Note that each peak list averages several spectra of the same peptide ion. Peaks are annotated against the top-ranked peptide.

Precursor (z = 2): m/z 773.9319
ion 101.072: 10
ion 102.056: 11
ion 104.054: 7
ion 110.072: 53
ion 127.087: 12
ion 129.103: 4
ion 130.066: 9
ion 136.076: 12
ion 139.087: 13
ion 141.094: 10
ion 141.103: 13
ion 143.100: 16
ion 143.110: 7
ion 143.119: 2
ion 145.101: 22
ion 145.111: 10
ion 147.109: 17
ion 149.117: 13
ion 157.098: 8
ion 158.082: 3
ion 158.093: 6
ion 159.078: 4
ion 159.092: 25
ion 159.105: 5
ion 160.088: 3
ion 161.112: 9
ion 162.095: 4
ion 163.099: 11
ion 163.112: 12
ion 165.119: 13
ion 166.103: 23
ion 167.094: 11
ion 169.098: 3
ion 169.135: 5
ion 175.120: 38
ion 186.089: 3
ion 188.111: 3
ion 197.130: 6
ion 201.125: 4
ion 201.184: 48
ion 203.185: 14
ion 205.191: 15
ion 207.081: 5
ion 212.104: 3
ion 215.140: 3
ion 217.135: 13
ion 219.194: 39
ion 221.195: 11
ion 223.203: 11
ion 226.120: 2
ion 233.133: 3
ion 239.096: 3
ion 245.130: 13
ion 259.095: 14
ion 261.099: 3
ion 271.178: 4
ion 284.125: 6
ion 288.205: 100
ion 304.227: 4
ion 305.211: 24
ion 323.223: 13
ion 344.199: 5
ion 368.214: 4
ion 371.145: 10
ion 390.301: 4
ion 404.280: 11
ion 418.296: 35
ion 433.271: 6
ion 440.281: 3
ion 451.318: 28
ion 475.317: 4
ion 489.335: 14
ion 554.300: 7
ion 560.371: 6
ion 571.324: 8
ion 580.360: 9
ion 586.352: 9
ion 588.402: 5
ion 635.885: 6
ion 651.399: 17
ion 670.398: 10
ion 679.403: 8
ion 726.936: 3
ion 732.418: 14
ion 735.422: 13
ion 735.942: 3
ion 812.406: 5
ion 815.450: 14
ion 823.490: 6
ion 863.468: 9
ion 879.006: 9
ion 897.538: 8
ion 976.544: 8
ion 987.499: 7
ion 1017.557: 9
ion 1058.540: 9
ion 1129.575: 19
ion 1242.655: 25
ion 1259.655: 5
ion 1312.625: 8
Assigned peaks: y_1 (175.120) | y_2 (288.205) | y_5 (571.324) | y_7 (815.450) | y_9 (987.499) | y_10 (1058.540) | y_11 (1129.575) | b_1 (418.296) | b_2 (489.335) | b_3 (560.371) | b_5 (732.418) | b_6 (863.468) | b_7 (976.544) | b_10 (1259.655) | y_1-17 (158.093) | y_2-17 (271.178) | y_5-17 (554.300) | a_1 (390.301) | int(PAD) (284.125) | immonium M (104.054) | whole tag (305.211)
Peptide: (itraq8)-LAAGDMIPADLR - 99%
Chemical formula: C60[13C]7H115N18[15N]O20S | Theoretical neutral mass: 1545.8492 Da | Share of listed intensity explained: 29% | Cleavages seen: 8 of 11 | Protein's organism: Escherichia coli

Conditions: The sample derives from Escherichia coli. Fragmentation | HCD.